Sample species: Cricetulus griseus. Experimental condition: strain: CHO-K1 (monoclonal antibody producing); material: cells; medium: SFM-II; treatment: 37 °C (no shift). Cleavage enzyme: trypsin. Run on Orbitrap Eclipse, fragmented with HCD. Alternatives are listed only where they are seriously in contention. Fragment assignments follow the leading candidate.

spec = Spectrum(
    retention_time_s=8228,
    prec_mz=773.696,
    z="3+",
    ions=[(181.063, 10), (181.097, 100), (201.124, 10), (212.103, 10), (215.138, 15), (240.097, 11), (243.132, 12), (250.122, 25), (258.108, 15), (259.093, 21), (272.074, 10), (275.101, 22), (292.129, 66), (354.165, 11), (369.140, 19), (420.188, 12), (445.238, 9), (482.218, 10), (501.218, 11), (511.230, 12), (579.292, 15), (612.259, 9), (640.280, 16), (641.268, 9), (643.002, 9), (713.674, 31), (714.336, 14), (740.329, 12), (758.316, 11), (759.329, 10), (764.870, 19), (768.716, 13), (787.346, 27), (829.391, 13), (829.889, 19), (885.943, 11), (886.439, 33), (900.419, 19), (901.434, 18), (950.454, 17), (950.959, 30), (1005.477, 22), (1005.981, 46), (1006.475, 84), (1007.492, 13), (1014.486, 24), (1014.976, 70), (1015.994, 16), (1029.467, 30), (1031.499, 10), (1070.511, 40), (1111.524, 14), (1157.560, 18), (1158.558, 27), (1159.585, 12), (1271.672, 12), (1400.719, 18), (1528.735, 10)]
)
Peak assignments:
250.122 y2 +CK
511.230 y4 +NF
640.280 y5 +E
787.346 y6 +F
900.419 y7 +L
1029.467 y8 +E
1157.560 y9 +K
579.292 y9²⁺
1528.735 y12 +EEI
764.870 y12²⁺
829.391 y13²⁺ +E
885.943 y14²⁺ +L
950.454 y15²⁺ +E
1014.486 y16²⁺ +Q
292.129 b2 +YQ
420.188 b3 +Q
1005.477 y16-H2O²⁺
1005.981 y16-NH3²⁺
275.101 b2-NH3
501.218 ELEE internal
829.889 y13²⁺ iso1
950.959 y15²⁺ iso1
1006.475 y16-NH3²⁺ iso1
Peptide: YQQELEEEIKELFENFCK - 99%
Chemical formula: C104H155N23O35S | Share of listed intensity explained: 46% | Cleavages seen: 12 of 17 | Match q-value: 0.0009 | Order taken from the database: Y1-Q2, E7-I9, N15-F16, C17-K18